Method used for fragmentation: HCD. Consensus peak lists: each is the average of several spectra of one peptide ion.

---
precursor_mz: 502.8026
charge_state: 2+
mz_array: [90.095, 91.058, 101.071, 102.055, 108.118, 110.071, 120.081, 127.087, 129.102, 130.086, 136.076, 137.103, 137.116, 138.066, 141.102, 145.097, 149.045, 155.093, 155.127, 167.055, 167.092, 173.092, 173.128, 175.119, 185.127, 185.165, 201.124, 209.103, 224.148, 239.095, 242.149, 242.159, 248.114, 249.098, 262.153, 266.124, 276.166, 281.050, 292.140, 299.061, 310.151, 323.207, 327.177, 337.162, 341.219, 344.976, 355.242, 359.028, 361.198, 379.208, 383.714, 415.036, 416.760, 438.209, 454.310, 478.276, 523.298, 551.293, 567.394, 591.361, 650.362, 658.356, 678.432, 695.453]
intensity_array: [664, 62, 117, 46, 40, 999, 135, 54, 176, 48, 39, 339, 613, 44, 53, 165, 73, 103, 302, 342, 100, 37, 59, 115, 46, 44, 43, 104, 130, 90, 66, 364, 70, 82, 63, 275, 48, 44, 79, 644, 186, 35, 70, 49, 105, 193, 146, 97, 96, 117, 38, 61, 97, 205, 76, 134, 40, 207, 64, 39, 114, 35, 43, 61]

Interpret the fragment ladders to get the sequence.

The precursor m/z of 502.8026 at charge 2+ translates to a neutral mass of 1003.591 Da.

y ions: C-terminus first, starting mass water plus a proton (19.018):
y1 155.127: +136.109 = K(+8.01)
y2 242.159: +87.032 = S
y3 355.242: +113.083 = L/I
y4 454.310: +99.068 = V
y5 567.394: +113.084 = L/I
y6 695.453: +128.059 = Q
Subtract the last y ion from the whole peptide (MH+): 309.14 = a stretch of undetermined residues

The b series is read from the N-terminus and starts from a proton (1.007):
b2 173.092: +172.085 = tentatively A + T, order unknown
b3 310.151: +137.059 = H
b4 438.209: +128.058 = Q
b5 551.293: +113.084 = L/I
b6 650.362: +99.069 = V
Last b ion to whole peptide (MH+, less water): 336.23 = a stretch of undetermined residues

These singly charged ions give only part of the sequence: (172.085 Da)HQLVLSK[Label:13C(6)15N(2)]. Leu and Ile weigh the same, so both are written L.

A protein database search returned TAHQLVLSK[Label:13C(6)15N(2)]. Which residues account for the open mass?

172.085 Da is TA, whose residues add up to 172.085.
Total: 1003.591 Da calculated, 1003.591 Da from the precursor.

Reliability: 0.99
Peaks accounted for: 110.071 = imm(H), 137.116 = y1-H2O, 242.159 = y2, 155.127 = y1, 551.293 = b5, 438.209 = b4, 310.151 = b3, 145.097 = a2, 355.242 = y3, 478.276 = HQLV internal, 224.148 = y2-H2O, 379.208 = HQL internal, 101.071 = imm(Q), 650.362 = b6, 341.219 = QLV internal, 416.760 = y7^2+, 292.140 = b3-H2O, 454.310 = y4, 567.394 = y5, 695.453 = y6, 337.162 = AHQ internal, 678.432 = y6-NH3, 523.298 = a5, 173.092 = b2